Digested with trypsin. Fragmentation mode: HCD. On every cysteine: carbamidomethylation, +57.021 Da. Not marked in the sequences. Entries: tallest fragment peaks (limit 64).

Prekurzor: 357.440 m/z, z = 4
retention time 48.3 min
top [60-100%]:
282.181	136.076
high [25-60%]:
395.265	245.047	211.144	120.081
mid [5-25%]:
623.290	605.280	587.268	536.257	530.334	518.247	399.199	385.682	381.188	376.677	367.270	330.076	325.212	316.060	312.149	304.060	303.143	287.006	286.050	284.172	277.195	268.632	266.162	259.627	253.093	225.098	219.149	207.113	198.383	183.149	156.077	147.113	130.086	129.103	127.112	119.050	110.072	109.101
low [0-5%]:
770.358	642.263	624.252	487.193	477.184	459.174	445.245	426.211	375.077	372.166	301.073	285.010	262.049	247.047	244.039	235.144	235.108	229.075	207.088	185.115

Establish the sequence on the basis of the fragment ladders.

A neutral mass of 1425.731 Da follows from the precursor at m/z 357.440 with charge 4+.

y series, C-terminal residue first, counted from water plus a proton (19.018):
y1 147.113: +128.095 = K
y2 284.172: +137.059 = H
y3 399.199: +115.027 = maybe D
y4 536.257: +137.058 = H
y5 623.290: +87.033 = S
y6 770.358: +147.068 = F
Whole peptide (MH+) minus the last y ion: 656.38 = a gap, not read here

b ions in order from the N-terminus, measured from a proton (1.007):
b2 211.144: +210.137 = a gap consistent with L/I + P
b3 282.181: +71.037 = A
b4 395.265: +113.084 = L/I

Across the two ladders, b 395.265 to the complement of y 770.358: 262.12 = a gap consistent with V + Y

Partial sequence: <gap 210.137>AL<gap 262.12>FSH<gap 115.027>HK. Any L could be I.

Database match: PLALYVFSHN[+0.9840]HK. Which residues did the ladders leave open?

Gap 210.137 -> PL (210.137)
Gap 262.12 -> YV (262.132)
Gap 115.027 -> N[+0.9840] (115.027)
Total: 1425.740 Da calculated, 1425.731 Da from the precursor.

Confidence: probable, 90%
Fragment assignments: y1 147.113, y2 284.172, y3 399.199, y4 536.257, y4^2+ 268.632, y5 623.290, y5^2+ 312.149, y6 770.358, y6^2+ 385.682, b2 211.144, b3 282.181, b4 395.265, y1-H2O 129.103, y1-NH3 130.086, y2-H2O 266.162, y3-H2O 381.188, y4-H2O 518.247, y5-H2O 605.280, y5-H2O^2+ 303.143, y6-H2O^2+ 376.677, y7-H2O^2+ 426.211, a2 183.149, a4 367.270, internal-SH-H2O 207.088, internal-FS-CO 207.113, internal-SH 225.098, internal-FS 235.108, internal-HN[+0.9840] 253.093, internal-FSH 372.166, internal-SHN[+0.9840]H 477.184, internal-FSHN[+0.9840] 487.193, imm(H) 110.072, imm(F) 120.081, imm(Y) 136.076